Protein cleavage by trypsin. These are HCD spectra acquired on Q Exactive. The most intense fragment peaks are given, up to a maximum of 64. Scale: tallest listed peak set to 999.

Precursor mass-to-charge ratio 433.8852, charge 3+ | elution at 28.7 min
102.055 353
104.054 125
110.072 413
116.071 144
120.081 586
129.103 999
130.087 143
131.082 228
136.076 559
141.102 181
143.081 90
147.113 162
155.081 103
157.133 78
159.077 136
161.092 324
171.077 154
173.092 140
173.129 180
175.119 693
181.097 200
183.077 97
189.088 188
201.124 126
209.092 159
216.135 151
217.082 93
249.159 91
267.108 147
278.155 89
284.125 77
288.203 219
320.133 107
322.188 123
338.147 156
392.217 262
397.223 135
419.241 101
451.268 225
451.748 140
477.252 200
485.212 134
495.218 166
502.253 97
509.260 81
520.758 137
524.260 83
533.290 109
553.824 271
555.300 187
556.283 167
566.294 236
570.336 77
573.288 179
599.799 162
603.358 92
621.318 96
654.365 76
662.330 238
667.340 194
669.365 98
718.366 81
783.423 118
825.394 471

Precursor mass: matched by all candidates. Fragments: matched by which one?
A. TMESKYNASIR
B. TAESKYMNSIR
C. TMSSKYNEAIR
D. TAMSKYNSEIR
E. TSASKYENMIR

TSASKYENMIR, candidate E. Tally of matched b and y ions: 3 for A, 4 for B, 4 for C, 4 for D and 10 for E.

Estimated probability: 99%
Ions assigned: y1 (175.12), immonium Y (136.08), y6 (825.39), immonium E (102.06), a2 (161.09), y5 (662.33), y2 (288.20), y7++ (477.25), b2 (189.09), y9++ (556.28), y10++ (599.80), b2-H2O (171.08), immonium M (104.05), y4 (533.29), y3 (419.24)
Looks chimeric with: HEAFETDFTVHKDR, charge 4, m/z 433.71; its peaks: b2 (267.11), b3 (338.15), b4 (485.21), y4 (555.30), y5 (654.37)